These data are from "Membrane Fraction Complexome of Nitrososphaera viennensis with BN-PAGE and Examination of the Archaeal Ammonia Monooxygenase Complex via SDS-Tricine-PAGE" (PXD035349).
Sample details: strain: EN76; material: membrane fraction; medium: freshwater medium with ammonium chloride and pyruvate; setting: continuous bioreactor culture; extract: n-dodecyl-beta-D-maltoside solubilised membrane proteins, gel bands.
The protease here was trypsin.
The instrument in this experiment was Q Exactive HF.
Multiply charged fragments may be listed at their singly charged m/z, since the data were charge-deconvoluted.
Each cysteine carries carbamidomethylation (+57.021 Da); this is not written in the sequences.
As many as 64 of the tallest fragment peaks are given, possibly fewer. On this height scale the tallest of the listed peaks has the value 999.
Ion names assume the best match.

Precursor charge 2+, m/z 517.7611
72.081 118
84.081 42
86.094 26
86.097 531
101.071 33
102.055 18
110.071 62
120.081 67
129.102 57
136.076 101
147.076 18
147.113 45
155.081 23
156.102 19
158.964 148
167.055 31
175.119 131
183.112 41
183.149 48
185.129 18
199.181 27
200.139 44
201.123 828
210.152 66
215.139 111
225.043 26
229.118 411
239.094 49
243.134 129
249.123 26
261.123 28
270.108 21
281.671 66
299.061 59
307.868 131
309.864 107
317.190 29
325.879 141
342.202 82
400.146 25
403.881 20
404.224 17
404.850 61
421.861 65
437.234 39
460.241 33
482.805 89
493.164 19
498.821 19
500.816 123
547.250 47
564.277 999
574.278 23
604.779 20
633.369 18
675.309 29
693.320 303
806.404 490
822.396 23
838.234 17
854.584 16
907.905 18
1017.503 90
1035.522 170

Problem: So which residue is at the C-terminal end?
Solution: R = arginine.

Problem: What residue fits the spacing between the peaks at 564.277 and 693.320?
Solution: The gap is 129.043, which matches glutamate (E), residue mass 129.043.

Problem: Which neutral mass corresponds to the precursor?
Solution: 1033.508 Da, obtained as 2 × (m/z − 1.00728).

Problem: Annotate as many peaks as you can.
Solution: 175.119 -> y1 +R; 564.277 -> y4 +PYE; 693.320 -> y5 +E; 806.404 -> y6 +L; 229.118 -> b2 +DI; 342.202 -> b3 +L; 547.250 -> y4-NH3; 675.309 -> y5-H2O; 201.123 -> a2; 215.139 -> internal LE-CO; 243.134 -> internal LE; 261.123 -> internal PY; 86.097 -> immonium L/I; 102.055 -> immonium E; 136.076 -> immonium Y

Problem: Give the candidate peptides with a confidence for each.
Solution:
1. DILEPYER 0.99

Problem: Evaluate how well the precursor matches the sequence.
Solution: m/z (calc) = 517.7613; error = -0.4 ppm.

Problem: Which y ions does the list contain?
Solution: y1, y4, y5 and y6.